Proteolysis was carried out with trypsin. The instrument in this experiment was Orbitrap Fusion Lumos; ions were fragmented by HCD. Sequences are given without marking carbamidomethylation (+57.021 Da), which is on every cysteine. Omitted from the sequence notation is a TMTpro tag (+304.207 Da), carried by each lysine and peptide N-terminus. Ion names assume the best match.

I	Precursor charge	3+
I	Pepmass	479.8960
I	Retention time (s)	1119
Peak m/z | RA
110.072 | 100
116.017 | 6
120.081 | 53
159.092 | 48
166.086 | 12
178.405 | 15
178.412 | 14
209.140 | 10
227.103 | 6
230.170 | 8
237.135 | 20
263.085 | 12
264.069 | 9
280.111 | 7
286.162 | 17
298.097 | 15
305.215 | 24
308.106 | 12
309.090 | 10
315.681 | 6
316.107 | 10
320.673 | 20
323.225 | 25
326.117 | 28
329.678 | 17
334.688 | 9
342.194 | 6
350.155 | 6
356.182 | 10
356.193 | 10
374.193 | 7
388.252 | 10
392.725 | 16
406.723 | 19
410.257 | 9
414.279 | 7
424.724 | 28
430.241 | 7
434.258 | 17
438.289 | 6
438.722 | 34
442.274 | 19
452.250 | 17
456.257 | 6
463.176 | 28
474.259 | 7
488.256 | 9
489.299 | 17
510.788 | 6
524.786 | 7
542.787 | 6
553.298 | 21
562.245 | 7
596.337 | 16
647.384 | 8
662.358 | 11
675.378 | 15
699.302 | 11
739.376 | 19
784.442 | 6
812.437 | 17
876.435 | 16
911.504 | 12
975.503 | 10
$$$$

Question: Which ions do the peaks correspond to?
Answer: 110.072 -> imm H; 120.081 -> imm F; 159.092 -> imm W; 166.086 -> y1; 209.140 -> int HV-CO; 237.135 -> int HV; 298.097 -> int HC; 305.215 -> intact tag; 308.106 -> y2-H2O; 326.117 -> y2; 350.155 -> y5++; 374.193 -> int HVH; 438.722 -> b4++; 452.250 -> b1; 463.176 -> y3; 488.256 -> b5++; 489.299 -> b2-CH4SO; 553.298 -> b2; 562.245 -> y4; 675.378 -> b3-CH4SO; 699.302 -> y5; 739.376 -> b3; 812.437 -> b4-CH4SO; 876.435 -> b4; 911.504 -> b5-CH4SO; 975.503 -> b5

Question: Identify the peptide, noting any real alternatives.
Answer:
1. M(ox)TWHVHCF [firm, 99%]

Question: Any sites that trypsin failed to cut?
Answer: No.

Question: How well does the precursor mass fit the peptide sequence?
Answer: From the calculated m/z, 479.8957, an error of +0.5 ppm follows.

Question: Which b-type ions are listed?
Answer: b1, b2, b3, b4 and b5.

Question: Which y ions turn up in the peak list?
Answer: y1, y2, y3, y4 and y5.